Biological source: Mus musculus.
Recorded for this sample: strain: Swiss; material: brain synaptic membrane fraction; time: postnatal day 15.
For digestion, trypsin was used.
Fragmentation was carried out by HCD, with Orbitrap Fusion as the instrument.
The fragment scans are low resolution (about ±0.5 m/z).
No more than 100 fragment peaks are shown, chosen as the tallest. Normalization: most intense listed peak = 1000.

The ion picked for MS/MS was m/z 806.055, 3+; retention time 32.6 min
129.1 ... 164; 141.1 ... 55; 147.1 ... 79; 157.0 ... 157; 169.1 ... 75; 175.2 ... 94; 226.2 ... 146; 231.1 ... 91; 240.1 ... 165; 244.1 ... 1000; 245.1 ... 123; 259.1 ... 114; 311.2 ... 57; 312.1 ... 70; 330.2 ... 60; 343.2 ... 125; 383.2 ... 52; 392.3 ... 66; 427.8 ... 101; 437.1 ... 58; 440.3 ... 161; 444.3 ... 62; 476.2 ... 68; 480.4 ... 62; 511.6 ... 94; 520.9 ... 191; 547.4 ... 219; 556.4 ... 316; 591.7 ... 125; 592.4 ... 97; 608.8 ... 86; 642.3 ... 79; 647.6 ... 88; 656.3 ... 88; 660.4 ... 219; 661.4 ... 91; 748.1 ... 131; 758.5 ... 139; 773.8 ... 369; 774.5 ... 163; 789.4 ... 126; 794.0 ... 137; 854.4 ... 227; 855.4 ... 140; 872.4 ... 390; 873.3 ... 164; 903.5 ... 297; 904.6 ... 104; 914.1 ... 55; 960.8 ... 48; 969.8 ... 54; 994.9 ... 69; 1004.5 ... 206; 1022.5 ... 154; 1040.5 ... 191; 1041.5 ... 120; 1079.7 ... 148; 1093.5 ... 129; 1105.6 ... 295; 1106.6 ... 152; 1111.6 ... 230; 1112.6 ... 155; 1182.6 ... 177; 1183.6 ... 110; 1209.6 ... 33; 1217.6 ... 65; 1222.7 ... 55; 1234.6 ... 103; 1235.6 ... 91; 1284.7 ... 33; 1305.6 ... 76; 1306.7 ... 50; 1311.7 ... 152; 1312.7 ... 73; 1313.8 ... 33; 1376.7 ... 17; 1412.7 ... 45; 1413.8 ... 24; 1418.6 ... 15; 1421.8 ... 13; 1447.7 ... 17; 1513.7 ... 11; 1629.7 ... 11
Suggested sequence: EEAVDRTAPAAAETTNESETVPK (0.99)
PTMs: none; Calculated monoisotopic mass: 2415.1401 Da; Share of listed intensity explained: 70%; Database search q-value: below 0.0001; From protein: Centriolar coiled-coil protein of 110 kDa (Ccp110, Q7TSH4); Residues: 403-425
Fragment matches:
* 129.1 = y1-H2O
* 147.1 = y1
* 226.2 = y2-H2O
* 231.1 = a2
* 244.1 = y2
* 259.1 = b2
* 312.1 = b3-H2O
* 330.2 = b3
* 343.2 = y3
* 444.3 = y4
* 520.9 = b10++
* 547.4 = b11-H2O++
* 556.4 = b11++
* 591.7 = b12++
* 608.8 = y11-H2O++
* 642.3 = y6-H2O
* 656.3 = b13++
* 660.4 = y6
* 661.4 = y6 isotope
* 789.4 = y7
* 854.4 = b8-H2O
* 872.4 = b8
* 873.3 = b8 isotope
* 903.5 = y8
* 904.6 = y8 isotope
* 1004.5 = y9
* 1022.5 = b10-H2O
* 1040.5 = b10
* 1041.5 = b10 isotope
* 1079.7 = y21++
* 1105.6 = y10
* 1106.6 = y10 isotope
* 1111.6 = b11
* 1112.6 = b11 isotope
* 1182.6 = b12
* 1183.6 = b12 isotope
* 1217.6 = y11-NH3
* 1234.6 = y11
* 1235.6 = y11 isotope
* 1305.6 = y12
* 1306.7 = y12 isotope
* 1311.7 = b13
* 1312.7 = b13 isotope
* 1376.7 = y13
* 1412.7 = b14
* 1413.8 = b14 isotope
* 1447.7 = y14
* 1513.7 = b15